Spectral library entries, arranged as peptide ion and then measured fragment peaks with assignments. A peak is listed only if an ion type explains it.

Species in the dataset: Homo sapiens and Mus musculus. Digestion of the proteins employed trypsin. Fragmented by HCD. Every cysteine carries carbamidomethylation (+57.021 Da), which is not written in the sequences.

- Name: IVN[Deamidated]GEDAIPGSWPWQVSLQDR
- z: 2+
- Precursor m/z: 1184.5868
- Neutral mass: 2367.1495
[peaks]
1555.769 100.0% (y13)
1128.580 27.6% (y9)
700.315 22.4% (b7)
618.322 12.6% (y5)
813.400 9.0% (b8)
672.320 8.9% (a7)
417.126 8.6% (N[Deamidated]GED internal)
300.156 6.0% (DAI internal)
682.304 5.9% (b7-H2O)
1314.664 5.7% (y10)
778.389 5.6% (y13^2+)
175.119 5.6% (y1)
717.391 5.4% (y6)
302.098 5.3% (N[Deamidated]GE internal)
785.405 5.0% (a8)
185.165 4.6% (a2)
1538.748 3.7% (y13-NH3)
1458.720 3.4% (y12)
418.206 3.3% (y3)
611.266 3.2% (b6-H2O)
531.289 2.9% (y4)
290.146 2.9% (y2)
629.276 2.8% (b6)
428.195 2.8% (PGSW internal)
1537.760 2.7% (y13-H2O)
514.252 2.7% (b5)
845.456 2.6% (y7)
1031.533 2.6% (y8)
1401.692 2.5% (y11)
//
Probability correct: 0.90

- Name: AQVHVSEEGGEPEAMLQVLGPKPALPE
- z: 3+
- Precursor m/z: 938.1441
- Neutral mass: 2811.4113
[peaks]
245.113 100.0% (y2)
1123.501 21.7% (b11)
808.456 13.4% (y8)
298.139 10.3% (PEA internal)
710.822 9.9% (b14^2+)
227.103 9.8% (y2-H2O)
507.329 8.6% (PKPAL internal)
535.302 7.7% (b5)
526.289 5.7% (y5)
283.178 5.2% (GPK internal)
751.430 5.1% (y7)
880.422 4.9% (b8)
436.233 4.9% (b4)
282.183 4.5% (PAL internal)
776.340 4.4% (b15^2+)
101.072 4.2% (imm(Q))
130.051 4.1% (y1-H2O)
946.448 3.9% (b18^2+)
675.310 3.8% (b13^2+)
994.475 3.7% (b10)
367.237 3.7% (VLGP internal)
244.094 3.1% (EGG internal)
110.072 3.0% (imm(H))
//
Probability correct: 0.99